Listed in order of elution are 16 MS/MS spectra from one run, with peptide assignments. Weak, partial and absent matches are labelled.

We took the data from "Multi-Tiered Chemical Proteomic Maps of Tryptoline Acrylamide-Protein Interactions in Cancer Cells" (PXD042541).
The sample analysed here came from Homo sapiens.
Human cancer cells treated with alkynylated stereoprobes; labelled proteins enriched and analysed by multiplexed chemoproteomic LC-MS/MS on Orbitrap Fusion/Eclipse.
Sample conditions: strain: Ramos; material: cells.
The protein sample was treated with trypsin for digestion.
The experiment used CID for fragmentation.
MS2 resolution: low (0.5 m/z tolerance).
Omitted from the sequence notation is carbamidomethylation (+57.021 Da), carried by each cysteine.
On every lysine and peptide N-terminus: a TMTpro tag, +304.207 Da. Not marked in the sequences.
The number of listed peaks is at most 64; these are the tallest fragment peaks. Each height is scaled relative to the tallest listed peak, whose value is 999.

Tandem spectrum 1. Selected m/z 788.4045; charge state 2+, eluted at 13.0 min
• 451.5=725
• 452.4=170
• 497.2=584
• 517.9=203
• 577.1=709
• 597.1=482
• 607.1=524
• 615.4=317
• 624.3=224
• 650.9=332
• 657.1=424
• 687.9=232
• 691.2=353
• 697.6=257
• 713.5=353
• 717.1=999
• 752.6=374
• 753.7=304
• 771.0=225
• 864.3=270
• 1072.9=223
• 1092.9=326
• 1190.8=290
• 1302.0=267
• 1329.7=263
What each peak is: -
Proposed sequence: unassigned

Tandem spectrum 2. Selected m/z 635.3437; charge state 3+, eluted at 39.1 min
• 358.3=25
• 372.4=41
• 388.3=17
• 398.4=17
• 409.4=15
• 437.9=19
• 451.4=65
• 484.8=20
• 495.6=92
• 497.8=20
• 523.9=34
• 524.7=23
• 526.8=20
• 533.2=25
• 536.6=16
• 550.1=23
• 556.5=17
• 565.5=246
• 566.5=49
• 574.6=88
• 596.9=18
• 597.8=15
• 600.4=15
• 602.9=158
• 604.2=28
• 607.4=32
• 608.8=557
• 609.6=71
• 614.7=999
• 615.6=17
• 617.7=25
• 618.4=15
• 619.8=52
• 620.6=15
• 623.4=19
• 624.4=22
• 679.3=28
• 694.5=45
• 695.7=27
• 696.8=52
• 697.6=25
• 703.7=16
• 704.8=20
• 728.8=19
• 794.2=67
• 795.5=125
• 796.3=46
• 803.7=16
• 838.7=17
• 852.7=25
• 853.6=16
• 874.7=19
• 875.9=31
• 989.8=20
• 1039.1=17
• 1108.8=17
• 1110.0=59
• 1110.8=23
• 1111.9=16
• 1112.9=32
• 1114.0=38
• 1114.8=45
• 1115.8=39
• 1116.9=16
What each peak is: -
Proposed sequence: no peptide assigned

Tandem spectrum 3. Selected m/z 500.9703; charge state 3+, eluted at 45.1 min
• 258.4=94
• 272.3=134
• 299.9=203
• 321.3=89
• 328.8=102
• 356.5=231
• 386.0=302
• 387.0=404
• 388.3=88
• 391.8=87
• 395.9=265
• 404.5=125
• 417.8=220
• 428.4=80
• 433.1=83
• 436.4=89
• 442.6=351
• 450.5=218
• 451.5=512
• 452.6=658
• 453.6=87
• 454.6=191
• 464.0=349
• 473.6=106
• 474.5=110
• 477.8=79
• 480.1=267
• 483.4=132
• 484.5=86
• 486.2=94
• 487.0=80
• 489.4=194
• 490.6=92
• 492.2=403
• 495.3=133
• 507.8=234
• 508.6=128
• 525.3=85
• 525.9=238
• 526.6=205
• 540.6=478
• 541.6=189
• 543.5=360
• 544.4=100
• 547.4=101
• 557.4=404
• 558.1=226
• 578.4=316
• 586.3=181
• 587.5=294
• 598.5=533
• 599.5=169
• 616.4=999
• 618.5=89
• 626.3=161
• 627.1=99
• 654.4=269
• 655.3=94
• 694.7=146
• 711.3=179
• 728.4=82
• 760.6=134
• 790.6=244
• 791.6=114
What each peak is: [(451.5, "y1 +K"), (598.5, "y2 +M[Oxidation]"), (391.8, "y4²⁺ +AI"), (442.6, "y5²⁺ +T"), (618.5, "b3 +EAI"), (790.6, "b5 +TA"), (395.9, "b5²⁺"), (452.6, "b6²⁺ +I"), (387.0, "b5-H2O²⁺"), (495.3, "prec-H2O³⁺"), (599.5, "y2 13C"), (791.6, "b5 13C")]
Proposed sequence: EAITAIM[Oxidation]K (45%)

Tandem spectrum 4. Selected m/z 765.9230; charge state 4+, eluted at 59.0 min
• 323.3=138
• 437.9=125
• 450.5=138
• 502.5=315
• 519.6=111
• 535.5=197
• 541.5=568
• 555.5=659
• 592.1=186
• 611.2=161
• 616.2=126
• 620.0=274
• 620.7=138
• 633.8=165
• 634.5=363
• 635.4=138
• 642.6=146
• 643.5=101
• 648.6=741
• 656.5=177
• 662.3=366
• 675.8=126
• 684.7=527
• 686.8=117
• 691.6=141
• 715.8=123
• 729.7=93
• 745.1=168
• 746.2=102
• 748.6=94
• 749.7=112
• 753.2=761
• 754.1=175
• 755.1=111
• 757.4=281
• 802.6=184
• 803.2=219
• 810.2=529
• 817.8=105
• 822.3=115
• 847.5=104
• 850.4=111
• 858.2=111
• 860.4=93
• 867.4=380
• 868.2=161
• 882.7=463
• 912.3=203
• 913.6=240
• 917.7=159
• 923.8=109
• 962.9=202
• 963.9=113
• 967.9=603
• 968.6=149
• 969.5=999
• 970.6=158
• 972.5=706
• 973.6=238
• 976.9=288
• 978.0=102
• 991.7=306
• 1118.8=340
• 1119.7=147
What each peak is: -
Proposed sequence: none found

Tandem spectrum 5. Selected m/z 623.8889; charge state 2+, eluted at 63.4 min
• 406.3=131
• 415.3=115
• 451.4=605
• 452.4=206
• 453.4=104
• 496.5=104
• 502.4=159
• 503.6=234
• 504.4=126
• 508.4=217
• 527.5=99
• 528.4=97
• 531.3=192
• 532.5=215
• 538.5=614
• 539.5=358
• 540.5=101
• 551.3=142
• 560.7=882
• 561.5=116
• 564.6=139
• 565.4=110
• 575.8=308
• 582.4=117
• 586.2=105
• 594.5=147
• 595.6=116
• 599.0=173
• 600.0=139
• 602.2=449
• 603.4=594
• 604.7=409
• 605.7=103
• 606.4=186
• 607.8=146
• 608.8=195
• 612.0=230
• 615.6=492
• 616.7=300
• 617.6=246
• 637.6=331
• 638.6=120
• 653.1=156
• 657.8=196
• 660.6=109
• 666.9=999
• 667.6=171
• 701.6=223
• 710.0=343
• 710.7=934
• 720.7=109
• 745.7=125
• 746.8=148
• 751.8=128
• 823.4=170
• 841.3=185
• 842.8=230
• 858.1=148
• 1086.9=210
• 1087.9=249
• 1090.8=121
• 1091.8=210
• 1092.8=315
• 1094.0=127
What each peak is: -
Proposed sequence: unknown

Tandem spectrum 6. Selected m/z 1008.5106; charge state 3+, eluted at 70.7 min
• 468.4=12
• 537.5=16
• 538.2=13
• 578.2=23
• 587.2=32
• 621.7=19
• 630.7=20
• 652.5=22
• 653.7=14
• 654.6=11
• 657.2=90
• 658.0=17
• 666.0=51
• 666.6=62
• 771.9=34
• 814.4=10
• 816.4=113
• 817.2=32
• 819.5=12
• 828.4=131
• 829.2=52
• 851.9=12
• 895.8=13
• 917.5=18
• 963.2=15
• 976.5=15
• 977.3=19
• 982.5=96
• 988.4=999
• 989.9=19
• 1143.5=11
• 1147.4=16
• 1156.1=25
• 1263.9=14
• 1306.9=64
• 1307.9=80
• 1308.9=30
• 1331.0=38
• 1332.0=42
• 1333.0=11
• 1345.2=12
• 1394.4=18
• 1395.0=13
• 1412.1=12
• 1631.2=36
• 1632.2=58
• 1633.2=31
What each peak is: -
Proposed sequence: no peptide assigned

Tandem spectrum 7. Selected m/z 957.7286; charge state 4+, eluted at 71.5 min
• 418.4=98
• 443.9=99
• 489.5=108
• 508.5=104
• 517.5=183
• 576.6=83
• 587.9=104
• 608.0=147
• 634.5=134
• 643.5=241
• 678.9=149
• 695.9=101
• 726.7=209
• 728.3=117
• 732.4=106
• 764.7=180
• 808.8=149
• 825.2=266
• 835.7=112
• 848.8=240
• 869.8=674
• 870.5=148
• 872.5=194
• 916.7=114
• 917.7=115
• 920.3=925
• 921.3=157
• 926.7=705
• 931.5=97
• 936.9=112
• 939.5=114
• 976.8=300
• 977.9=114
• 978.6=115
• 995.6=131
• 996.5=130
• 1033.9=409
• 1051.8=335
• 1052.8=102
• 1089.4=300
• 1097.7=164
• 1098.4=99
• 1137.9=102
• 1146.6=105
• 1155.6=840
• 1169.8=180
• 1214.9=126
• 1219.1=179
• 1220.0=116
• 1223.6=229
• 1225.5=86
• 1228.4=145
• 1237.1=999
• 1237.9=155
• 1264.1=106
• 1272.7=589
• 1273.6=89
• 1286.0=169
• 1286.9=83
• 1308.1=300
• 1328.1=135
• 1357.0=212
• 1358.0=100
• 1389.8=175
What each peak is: -
Proposed sequence: no peptide assigned

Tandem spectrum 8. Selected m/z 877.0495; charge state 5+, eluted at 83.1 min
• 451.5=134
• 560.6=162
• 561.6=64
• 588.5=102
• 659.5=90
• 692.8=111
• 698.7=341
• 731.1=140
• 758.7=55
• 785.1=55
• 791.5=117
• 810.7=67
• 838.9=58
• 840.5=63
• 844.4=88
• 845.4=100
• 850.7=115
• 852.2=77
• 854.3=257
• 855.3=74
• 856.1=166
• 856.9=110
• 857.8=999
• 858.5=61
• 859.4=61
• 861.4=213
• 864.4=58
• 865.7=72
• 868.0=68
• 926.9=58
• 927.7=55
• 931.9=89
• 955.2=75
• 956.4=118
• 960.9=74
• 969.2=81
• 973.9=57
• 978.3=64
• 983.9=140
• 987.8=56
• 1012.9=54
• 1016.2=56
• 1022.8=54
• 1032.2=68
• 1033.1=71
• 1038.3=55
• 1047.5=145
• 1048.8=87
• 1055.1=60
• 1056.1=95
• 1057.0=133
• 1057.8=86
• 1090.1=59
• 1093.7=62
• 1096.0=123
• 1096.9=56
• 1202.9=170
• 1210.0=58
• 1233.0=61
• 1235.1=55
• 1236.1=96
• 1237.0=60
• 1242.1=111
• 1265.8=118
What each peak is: -
Proposed sequence: no confident match

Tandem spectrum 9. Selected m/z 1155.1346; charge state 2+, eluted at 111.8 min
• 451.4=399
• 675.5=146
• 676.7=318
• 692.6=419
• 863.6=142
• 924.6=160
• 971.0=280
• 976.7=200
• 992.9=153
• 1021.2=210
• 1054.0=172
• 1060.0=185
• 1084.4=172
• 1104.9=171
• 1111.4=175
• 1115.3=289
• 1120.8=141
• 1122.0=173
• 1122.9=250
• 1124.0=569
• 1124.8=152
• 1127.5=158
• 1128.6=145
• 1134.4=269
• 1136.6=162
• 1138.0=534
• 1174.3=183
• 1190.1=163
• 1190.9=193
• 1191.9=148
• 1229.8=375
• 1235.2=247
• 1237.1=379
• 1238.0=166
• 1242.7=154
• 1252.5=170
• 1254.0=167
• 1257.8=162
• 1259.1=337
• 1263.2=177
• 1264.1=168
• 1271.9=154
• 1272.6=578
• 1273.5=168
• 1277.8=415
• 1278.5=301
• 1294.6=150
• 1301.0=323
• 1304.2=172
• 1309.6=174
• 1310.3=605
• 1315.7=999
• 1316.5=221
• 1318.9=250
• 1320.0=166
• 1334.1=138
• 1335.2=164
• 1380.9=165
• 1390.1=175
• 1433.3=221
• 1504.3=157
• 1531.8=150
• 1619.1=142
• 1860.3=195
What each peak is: -
Proposed sequence: no reliable match

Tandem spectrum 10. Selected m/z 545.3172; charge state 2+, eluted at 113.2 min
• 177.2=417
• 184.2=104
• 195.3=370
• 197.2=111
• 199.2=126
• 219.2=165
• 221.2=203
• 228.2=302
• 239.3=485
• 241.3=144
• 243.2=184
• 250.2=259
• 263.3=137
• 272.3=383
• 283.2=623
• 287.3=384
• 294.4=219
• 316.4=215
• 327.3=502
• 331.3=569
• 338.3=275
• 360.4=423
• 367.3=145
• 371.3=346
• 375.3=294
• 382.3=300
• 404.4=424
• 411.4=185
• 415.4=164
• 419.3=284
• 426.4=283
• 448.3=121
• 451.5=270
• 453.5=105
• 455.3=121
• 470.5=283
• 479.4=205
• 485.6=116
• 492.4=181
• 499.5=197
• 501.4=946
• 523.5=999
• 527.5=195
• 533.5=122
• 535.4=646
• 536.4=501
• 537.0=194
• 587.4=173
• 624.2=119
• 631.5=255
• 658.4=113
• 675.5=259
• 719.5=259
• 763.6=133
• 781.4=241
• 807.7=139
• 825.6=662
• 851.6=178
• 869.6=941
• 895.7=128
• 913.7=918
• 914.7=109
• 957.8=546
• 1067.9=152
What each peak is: -
Proposed sequence: not identified

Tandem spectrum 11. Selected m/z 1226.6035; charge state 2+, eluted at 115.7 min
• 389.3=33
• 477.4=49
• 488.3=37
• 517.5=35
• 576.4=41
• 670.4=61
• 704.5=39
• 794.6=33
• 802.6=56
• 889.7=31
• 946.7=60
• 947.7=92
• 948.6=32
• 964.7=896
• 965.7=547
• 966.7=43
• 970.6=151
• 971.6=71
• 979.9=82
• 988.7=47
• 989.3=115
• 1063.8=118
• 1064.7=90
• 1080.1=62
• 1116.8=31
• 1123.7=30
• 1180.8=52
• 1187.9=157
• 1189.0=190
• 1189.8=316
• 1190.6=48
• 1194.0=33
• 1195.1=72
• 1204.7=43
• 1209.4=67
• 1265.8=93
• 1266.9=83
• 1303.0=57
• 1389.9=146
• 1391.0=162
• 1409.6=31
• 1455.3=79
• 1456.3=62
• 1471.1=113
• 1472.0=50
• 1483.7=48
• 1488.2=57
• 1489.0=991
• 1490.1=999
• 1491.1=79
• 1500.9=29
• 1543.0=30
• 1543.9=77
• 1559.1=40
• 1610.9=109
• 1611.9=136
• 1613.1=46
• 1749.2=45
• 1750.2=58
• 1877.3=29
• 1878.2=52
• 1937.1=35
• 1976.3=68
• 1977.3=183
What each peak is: -
Proposed sequence: unassigned

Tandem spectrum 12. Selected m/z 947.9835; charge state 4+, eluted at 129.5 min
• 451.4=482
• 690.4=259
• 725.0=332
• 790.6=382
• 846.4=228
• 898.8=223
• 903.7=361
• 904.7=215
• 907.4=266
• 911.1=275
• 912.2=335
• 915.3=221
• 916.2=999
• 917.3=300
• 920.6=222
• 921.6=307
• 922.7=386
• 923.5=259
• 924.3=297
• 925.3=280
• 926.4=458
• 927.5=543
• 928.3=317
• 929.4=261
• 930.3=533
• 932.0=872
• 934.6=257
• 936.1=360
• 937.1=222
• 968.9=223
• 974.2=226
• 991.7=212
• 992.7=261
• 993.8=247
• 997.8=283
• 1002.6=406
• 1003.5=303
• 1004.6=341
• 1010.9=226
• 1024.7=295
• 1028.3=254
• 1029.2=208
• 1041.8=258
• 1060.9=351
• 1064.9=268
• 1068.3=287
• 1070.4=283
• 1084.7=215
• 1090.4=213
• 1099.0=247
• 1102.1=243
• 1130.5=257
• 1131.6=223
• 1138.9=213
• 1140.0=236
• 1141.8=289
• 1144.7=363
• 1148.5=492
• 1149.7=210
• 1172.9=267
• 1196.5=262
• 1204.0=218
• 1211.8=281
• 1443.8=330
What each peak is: -
Proposed sequence: none found

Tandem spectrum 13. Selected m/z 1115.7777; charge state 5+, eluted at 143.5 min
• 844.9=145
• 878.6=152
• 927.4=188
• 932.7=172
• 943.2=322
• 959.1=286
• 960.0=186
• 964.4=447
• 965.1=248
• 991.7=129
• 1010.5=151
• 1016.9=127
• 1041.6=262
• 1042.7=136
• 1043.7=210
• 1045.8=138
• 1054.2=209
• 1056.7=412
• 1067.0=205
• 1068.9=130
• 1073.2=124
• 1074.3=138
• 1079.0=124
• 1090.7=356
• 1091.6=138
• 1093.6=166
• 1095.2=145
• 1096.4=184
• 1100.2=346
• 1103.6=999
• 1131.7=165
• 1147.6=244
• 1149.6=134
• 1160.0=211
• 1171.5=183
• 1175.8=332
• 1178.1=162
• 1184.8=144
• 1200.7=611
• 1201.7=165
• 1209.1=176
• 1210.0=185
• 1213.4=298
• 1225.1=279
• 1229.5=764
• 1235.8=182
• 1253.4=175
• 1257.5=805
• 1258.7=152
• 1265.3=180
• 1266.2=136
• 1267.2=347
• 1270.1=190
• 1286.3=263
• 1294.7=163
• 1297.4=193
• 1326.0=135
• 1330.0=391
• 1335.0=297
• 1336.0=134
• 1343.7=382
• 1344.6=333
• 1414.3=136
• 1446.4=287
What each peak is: -
Proposed sequence: unknown

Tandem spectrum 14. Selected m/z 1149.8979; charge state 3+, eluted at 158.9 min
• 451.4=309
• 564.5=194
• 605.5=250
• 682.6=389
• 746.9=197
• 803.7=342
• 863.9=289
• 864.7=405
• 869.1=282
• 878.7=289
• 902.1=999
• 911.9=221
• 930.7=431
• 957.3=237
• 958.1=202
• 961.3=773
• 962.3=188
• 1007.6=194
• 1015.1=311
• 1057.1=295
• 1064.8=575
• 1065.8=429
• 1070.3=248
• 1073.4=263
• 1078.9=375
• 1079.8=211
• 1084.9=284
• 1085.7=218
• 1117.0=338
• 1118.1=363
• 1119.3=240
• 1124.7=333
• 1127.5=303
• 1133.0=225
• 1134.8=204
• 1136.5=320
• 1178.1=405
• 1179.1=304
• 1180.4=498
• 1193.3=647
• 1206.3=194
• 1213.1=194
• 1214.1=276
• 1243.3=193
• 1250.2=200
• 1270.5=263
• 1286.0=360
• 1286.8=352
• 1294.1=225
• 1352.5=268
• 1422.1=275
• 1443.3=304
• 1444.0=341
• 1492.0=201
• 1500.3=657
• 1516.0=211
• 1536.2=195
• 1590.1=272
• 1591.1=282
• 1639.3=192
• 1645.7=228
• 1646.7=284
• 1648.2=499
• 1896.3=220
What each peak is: [(451.4, "y1 +K"), (564.5, "y2 +L"), (878.7, "y4 +WQ"), (1007.6, "y5 +E"), (1064.8, "y6 +G"), (1178.1, "y7 +I"), (1422.1, "y9 +ED"), (1536.2, "y10 +N"), (1118.1, "y15²⁺"), (1084.9, "b6"), (1590.1, "b10"), (863.9, "b11²⁺ +H"), (957.3, "b12²⁺ +W"), (1078.9, "b14²⁺ +NE"), (1286.0, "b18²⁺"), (1065.8, "y6 13C"), (1085.7, "b6 13C"), (1179.1, "y7 13C"), (1591.1, "b10 13C")]
Proposed sequence: DYQEMIENYVHWNEDIGEWQLK (95%)
Modifications: only the fixed ones
Calculated mass: 3446.6738 Da

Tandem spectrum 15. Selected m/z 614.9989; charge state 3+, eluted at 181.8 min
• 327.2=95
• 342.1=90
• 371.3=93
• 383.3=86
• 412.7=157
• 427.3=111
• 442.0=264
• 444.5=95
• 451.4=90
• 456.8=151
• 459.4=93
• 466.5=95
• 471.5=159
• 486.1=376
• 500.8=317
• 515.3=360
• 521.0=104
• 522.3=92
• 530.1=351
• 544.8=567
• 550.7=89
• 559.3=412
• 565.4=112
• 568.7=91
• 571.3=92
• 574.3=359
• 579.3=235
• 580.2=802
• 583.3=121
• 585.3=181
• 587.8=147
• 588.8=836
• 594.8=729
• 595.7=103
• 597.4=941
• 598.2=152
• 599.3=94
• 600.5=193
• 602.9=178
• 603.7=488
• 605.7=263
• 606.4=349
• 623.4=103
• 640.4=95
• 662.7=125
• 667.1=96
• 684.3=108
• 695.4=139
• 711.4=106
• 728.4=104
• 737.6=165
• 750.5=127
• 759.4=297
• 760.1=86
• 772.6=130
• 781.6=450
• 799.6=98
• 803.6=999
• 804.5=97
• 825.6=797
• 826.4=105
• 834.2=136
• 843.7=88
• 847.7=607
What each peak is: -
Proposed sequence: unassigned

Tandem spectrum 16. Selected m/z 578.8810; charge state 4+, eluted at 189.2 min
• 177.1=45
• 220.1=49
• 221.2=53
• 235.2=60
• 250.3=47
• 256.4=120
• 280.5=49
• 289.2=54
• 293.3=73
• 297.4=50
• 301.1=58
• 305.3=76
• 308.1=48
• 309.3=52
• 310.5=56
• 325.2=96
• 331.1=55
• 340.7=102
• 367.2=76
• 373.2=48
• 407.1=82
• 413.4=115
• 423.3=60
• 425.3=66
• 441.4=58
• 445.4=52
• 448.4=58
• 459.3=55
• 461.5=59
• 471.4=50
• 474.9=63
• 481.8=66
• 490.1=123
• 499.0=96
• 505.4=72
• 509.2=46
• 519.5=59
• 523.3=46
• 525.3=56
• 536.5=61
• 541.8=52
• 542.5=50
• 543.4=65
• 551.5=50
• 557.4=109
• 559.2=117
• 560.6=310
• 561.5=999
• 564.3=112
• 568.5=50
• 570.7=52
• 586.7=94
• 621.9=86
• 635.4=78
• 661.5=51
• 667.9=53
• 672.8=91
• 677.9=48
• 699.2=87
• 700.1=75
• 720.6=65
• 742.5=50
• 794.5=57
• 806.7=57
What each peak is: -
Proposed sequence: not identified